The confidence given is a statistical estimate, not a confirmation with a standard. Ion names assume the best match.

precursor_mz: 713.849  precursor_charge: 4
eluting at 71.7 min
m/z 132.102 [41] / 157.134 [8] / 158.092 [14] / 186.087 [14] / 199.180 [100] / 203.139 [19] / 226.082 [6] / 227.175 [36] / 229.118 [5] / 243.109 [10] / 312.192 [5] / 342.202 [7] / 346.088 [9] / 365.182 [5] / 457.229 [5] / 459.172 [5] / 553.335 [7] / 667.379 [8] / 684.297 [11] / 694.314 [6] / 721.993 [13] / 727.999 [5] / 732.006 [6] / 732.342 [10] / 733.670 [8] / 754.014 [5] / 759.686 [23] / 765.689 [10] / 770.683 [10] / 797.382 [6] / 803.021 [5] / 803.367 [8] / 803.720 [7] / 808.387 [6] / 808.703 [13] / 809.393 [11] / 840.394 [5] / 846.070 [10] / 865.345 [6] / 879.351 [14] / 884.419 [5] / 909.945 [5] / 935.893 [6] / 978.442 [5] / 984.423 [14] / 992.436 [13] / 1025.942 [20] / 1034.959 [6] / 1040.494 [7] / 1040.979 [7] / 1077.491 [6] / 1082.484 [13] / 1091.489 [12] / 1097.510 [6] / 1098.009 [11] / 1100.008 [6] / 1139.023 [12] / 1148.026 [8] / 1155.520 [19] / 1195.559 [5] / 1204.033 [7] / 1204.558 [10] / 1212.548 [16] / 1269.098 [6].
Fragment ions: 132.102 is y1 | 158.092 is int NA-28 | 186.087 is int NA | 199.180 is a2 | 203.139 is y2 | 227.175 is b2 | 229.118 is int LD | 243.109 is int QN | 312.192 is int PLT | 342.202 is b3 | 346.088 is int DDD | 457.229 is b4 | 459.172 is int LDDD | 553.335 is int PLTLQ | 667.379 is int PLTLQN | 694.314 is b19^3 | 732.006 is b20^3 | 732.342 is b20^3 M+1 | 765.689 is b21^3 | 846.070 is b23^3 | 992.436 is b18^2 | 1097.510 is b20^2 | 1098.009 is b20^2 M+1 | 1139.023 is b21-18^2 | 1148.026 is b21^2 | 1195.559 is b22-18^2
Rank 1: ILDDDFTTHNGHGATHNHPLTLQNAI 90%
Modified residues: none; Molecular formula: C123H186N38O41; Theoretical neutral mass: 2851.3638 Da; Matched intensity: 52%; Bond coverage: 10 of 25; Protein: Uncharacterized abhydrolase domain-containing protein DDB_G0269086-like (LOC113499605, A0A7E5W617); Residues: 811-836

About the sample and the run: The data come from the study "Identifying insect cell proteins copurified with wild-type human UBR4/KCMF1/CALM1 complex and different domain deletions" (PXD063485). This one is from Trichoplusia ni. Sample conditions: strain: High Five cells; material: purified recombinant human UBR4/KCMF1/CALM1 complex with copurified insect proteins; extract: HisTrap affinity and size-exclusion purification. Protease used: trypsin. MS2 spectra: HCD, acquired on Orbitrap Exploris 480.